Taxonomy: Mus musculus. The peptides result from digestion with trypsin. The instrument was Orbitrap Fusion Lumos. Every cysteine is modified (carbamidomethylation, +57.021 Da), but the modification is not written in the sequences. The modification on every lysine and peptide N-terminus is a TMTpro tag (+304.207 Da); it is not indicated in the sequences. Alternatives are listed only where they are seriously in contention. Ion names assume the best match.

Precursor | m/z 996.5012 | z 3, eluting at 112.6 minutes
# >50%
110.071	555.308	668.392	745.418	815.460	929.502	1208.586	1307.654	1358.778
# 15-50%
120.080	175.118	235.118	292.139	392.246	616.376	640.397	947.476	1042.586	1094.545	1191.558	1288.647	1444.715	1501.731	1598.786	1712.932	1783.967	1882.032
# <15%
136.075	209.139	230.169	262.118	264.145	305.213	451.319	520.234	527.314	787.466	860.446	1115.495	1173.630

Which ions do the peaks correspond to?
y1 +R at 175.118, y6 at 616.376, y7 +E at 745.418, y8 +D at 860.446, y9 +S at 947.476, y10 +F at 1094.545, y11 +N at 1208.586, y12 +V at 1307.654, y13 +H at 1444.715, y14 +G at 1501.731, y15 +P at 1598.786, b1 +S at 392.246, b2 +Y at 555.308, b3 +L at 668.392, b4 +F at 815.460, b5 +N at 929.502, b6 +I at 1042.586, b7 +M at 1173.630, b8 +D at 1288.647, y11-NH3 at 1191.558, a2 at 527.314, a3 at 640.397, a4 at 787.466, internal FN at 262.118, internal PGH at 292.139, imm H at 110.071, imm F at 120.080, imm Y at 136.075, intact tag at 305.213

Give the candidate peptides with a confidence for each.
SYLFNIMDTPGHVNFSDEVTAGLR
ID confidence: almost certain, 99%
Could also be: none in contention

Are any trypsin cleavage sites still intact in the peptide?
Missed sites: 0.

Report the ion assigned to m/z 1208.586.
The annotation at m/z 1208.586 is y11, which stands for the last 11 residues (NFSDEVTAGLR), charge 1+.